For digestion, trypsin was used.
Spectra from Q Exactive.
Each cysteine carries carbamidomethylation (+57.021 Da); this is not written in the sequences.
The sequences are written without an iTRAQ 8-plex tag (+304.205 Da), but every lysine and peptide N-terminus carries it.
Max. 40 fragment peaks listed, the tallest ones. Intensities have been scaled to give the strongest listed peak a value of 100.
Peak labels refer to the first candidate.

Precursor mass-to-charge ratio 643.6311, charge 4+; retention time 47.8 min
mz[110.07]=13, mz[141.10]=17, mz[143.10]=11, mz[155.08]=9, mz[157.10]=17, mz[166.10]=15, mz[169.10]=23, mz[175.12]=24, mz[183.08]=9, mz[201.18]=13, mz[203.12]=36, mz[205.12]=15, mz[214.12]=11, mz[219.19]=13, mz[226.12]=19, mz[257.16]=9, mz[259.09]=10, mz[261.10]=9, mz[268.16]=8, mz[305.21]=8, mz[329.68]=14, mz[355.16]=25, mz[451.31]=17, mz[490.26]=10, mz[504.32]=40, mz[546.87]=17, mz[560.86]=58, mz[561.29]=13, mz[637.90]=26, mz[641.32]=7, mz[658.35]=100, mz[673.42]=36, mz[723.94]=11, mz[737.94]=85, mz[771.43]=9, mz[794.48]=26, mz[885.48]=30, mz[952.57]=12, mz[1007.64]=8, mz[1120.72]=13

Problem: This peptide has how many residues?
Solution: 19 residues long.

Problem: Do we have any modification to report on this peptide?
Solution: No modification to report.

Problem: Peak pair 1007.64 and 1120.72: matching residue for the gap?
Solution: It works out to 113.08, which fits leucine or isoleucine (L/I) (residue mass 113.08).

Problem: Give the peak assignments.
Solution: [(141.10, "int PA-CO"), (155.08, "int PG"), (157.10, "int GV"), (169.10, "int PA"), (175.12, "y1"), (214.12, "int VN"), (226.12, "int PGA"), (268.16, "int LPG"), (305.21, "cleaved tag"), (329.68, "y6++"), (355.16, "int PGAE"), (490.26, "y4"), (504.32, "b4++"), (560.86, "b5++"), (561.29, "y5"), (637.90, "b7++"), (641.32, "y6-NH3"), (658.35, "y6"), (673.42, "b8++"), (737.94, "b9++"), (771.43, "y7"), (794.48, "b10++"), (885.48, "y8"), (1007.64, "b4"), (1120.72, "b5")]

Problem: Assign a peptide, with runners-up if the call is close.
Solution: KGVNLPGAELVNLPAVSER (99%)

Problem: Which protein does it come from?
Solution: Pyruvate kinase (S4TBE7), residues 213 to 231 (other genes whose proteins hold it: 1).